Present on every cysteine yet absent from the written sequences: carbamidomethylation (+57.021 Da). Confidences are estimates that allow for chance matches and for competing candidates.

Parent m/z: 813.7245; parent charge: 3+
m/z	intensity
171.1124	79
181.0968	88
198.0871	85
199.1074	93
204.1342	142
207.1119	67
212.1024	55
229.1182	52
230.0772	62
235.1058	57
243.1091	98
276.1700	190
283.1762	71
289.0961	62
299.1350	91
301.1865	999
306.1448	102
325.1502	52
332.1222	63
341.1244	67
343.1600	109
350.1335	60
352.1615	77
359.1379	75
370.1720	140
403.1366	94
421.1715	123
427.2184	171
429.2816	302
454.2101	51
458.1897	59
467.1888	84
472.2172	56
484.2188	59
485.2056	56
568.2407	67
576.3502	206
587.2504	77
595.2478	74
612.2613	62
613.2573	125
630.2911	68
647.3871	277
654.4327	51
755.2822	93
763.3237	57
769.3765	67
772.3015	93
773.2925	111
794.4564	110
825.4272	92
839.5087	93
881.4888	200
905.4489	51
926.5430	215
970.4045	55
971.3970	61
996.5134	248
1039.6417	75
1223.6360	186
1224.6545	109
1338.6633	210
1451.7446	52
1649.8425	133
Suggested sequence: GTGTANQCPTIDGGLDSFAFKPGK, very high
Modifications: only the fixed ones
Formula: C105H163N29O36S
Calculated monoisotopic mass: 2438.1536 Da
Mass error: -0.8 ppm
Explained intensity: 78%
Backbone bonds with an ion: 13 of 23
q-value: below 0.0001
Species: Glycine max
Neutral mass: 2438.152 Da
Order not shown by the fragments: G1-Q7, P9-T10, G13-L15, G23-K24
Matched peaks: 171.1124 = int GL, 181.0968 = int PT-H2O, 198.0871 = b3-H2O, 199.1074 = int PT, 204.1342 = y2, 207.1119 = int SF-CO, 229.1182 = int ID, 230.0772 = int DGG, 235.1058 = int SF, 243.1091 = int NQ, 276.1700 = int FK, 283.1762 = y3-H2O, 289.0961 = int QC, 299.1350 = b4-H2O, 301.1865 = y3, 306.1448 = int SFA, 332.1222 = int DSF-H2O, 343.1600 = int IDGG, 350.1335 = int DSF, 359.1379 = int CPT, 370.1720 = b5-H2O, 403.1366 = int NQC, 421.1715 = int DSFA, 427.2184 = int PTID, 429.2816 = y4, 484.2188 = b6-H2O, 576.3502 = y5, 613.2573 = b7-NH3, 630.2911 = b7, 647.3871 = y6, 772.3015 = b8-H2O, 773.2925 = b8-NH3, 794.4564 = y7, 825.4272 = y16^2, 881.4888 = y8, 905.4489 = y17^2, 970.4045 = b10-H2O, 971.3970 = b10-NH3, 996.5134 = y9, 1223.6360 = y12, 1338.6633 = y13, 1451.7446 = y14, 1649.8425 = y16

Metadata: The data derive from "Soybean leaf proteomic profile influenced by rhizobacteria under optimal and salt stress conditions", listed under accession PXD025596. The sample analysed here came from Glycine max. Recorded for this sample: material: leaf; setting: growth chamber, vermiculite; time: 28 days after planting. Digested with trypsin. Run on Q Exactive HF.